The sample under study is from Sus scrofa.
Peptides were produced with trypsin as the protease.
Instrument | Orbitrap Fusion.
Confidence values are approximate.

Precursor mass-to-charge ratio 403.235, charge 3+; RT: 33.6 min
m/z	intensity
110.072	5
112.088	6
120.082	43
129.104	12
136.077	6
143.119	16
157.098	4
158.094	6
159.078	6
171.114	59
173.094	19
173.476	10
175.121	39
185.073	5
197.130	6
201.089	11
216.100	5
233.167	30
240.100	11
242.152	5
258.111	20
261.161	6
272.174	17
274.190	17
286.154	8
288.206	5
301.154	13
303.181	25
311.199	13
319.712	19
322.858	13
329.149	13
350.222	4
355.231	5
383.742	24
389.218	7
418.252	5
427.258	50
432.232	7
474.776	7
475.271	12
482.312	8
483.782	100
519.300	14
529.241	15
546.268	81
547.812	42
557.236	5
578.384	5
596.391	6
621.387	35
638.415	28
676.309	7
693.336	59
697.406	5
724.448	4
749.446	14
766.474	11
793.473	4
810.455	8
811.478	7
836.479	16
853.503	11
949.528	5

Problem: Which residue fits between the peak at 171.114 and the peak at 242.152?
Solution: The residue matching the gap of 71.038 is alanine (A), residue mass 71.037.

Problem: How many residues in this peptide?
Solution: A total of 12 residues.

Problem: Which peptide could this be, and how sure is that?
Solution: LGAP[Oxidation]SGAPLRPR
Estimated confidence: 0.90
Alternatives: none close

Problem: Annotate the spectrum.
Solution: 175.121: y1, 272.174: y2, 638.415: y5, 319.712: y5^2+, 355.231: y6^2+, 766.474: y7, 383.742: y7^2+, 853.503: y8, 427.258: y8^2+, 483.782: y9^2+, 322.858: y9^3+, 519.300: y10^2+, 547.812: y11^2+, 171.114: b2, 242.152: b3, 158.094: y1-NH3, 621.387: y5-NH3, 311.199: y5-NH3^2+, 749.446: y7-NH3, 836.479: y8-NH3, 418.252: y8-H2O^2+, 949.528: y9-NH3, 474.776: y9-H2O^2+, 475.271: y9-NH3^2+, 143.119: a2, 173.094: int. P[Oxidation]S-CO, 201.089: int. P[Oxidation]S, 216.100: int. SGA, 240.100: int. P[Oxidation]SG-H2O, 258.111: int. P[Oxidation]SG, 329.149: int. GAP[Oxidation]S, 112.088: imm R-NH3